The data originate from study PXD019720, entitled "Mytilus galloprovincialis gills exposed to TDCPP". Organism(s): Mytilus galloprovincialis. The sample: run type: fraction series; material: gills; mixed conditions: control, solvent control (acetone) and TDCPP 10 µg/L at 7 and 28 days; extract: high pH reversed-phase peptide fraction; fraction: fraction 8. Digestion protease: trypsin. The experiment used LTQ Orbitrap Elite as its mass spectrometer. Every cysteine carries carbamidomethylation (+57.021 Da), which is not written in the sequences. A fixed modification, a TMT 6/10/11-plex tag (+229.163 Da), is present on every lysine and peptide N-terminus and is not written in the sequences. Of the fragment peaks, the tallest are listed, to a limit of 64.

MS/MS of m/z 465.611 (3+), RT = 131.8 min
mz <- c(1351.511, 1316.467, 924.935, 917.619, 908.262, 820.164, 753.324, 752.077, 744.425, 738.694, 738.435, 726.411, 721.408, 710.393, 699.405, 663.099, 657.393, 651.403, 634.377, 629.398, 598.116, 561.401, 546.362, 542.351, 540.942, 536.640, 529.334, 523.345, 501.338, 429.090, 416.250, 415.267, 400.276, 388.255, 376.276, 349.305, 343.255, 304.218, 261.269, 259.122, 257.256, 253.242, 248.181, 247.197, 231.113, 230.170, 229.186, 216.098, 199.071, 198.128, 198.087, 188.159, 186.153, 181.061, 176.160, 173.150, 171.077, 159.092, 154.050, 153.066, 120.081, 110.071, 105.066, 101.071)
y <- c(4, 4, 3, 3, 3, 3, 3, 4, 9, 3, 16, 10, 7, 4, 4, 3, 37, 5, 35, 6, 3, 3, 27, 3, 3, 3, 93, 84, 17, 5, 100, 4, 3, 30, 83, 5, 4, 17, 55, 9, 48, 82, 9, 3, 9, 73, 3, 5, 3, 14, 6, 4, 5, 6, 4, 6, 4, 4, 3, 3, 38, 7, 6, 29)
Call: WLQSQFK 0.99
Chemical formula: C61[13C]8H105N13[15N]2O15
Theoretical neutral mass: 1393.8124 Da
Share of listed intensity explained: 63%
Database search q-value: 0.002
Precursor neutral mass: 1393.811 Da
Fragment ions: imm Q at 101.071, imm F at 120.081, imm W at 159.092, internal-QS-H2O at 198.087, internal-QS at 216.098, whole tag at 230.170, y1 at 376.276, a1 at 388.255, b1 at 416.250, a2 at 501.338, y2 at 523.345, b2 at 529.334, a3 at 629.398, y3-NH3 at 634.377, y3 at 651.403, b3 at 657.393, y4-NH3 at 721.408, b4-H2O at 726.411, y4 at 738.435, b4 at 744.425